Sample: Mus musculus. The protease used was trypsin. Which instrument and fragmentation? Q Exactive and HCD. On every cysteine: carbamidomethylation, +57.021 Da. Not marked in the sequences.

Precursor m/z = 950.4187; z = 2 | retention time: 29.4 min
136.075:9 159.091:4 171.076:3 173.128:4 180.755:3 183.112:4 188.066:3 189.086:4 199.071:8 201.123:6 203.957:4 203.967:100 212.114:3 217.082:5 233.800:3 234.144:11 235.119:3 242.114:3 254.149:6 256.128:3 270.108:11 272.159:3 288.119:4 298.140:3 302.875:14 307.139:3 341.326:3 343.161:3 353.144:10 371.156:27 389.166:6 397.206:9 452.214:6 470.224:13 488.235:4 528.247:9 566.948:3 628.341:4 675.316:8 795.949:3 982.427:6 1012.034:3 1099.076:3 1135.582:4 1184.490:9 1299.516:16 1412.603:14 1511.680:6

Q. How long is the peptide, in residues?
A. 17 amino acid residues.

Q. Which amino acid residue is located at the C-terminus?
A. K, lysine.

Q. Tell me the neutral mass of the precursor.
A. 1898.823 Da. Working: subtract the proton mass 1.00728 from the m/z, then multiply by 2.

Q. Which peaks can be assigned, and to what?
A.
imm. Y 136.075
TV-CO internal 173.128
TV-H2O internal 183.112
a2 189.086
b2-H2O 199.071
TV internal 201.123
b2 217.082
y2 234.144
ATV-H2O internal 254.149
b3-H2O 270.108
ATV internal 272.159
b3 288.119
b4-H2O 371.156
b4 389.166
y3 397.206
b5-H2O 470.224
b5 488.235
y4 528.247
y5 675.316
y8 982.427
y10 1184.490
y11 1299.516
y12 1412.603
y13 1511.680

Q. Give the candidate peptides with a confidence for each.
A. N(deam)TATVLDSDGSYFMYSK - 0.98

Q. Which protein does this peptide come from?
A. Ig gamma-2A chain C region secreted form (P01864), residues 281 to 297 (other genes whose proteins hold it: 4).

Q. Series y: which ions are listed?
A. y2, y3, y4, y5, y8, y10, y11, y12 and y13.

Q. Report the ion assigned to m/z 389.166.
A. m/z 389.166 = b4; the first 4 residues (NTAT), charge 1+.

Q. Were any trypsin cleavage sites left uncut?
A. No site was missed.